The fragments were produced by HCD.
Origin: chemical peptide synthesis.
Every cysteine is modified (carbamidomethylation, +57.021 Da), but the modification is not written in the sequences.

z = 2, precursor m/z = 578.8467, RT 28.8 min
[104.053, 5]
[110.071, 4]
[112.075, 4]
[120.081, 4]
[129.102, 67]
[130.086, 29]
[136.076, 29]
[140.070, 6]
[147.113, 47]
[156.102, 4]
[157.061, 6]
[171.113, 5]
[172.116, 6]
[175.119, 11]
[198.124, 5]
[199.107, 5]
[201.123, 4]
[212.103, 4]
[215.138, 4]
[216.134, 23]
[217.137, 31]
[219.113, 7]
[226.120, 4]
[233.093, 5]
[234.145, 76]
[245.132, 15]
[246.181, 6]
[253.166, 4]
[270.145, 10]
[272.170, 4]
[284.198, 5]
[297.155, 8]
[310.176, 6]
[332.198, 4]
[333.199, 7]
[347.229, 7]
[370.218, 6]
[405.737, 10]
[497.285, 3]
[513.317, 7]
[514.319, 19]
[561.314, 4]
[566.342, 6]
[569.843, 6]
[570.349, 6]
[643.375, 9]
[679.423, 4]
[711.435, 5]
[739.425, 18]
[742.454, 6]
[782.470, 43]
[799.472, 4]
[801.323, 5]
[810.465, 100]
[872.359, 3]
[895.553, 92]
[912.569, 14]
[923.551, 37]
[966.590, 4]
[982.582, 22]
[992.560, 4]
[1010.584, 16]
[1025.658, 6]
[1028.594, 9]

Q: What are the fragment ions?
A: {"104.05": "imm. M", "129.10": "y1-18", "130.09": "y1-17", "147.11": "y1", "201.12": "int IS", "216.13": "y2-18", "217.14": "a2", "226.12": "int PGA", "234.15": "y2", "245.13": "b2", "297.16": "int PGAA", "347.23": "y3", "370.22": "b7^2", "405.74": "b8^2", "497.29": "b4-17", "514.32": "b4", "569.84": "prec-18^2", "570.35": "prec-18^2 isotope", "643.38": "y7", "711.44": "a7", "739.43": "b7", "782.47": "a8", "799.47": "y8", "810.47": "b8", "895.55": "a9", "912.57": "y9", "923.55": "b9", "982.58": "a10", "992.56": "b10-18", "1010.58": "b10", "1025.66": "y10"}

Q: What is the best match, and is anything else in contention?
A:
* MLLRPGAAISK [0.99]

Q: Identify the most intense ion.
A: At m/z 810.465: b8, corresponding to the first 8 residues (MLLRPGAA), charge 1+.

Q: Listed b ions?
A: b2, b4, b7, b8, b9 and b10.

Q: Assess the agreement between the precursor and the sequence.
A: The error is -0.8 ppm, given a calculated m/z of 578.8472.

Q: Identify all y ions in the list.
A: y1, y2, y3, y7, y8, y9 and y10.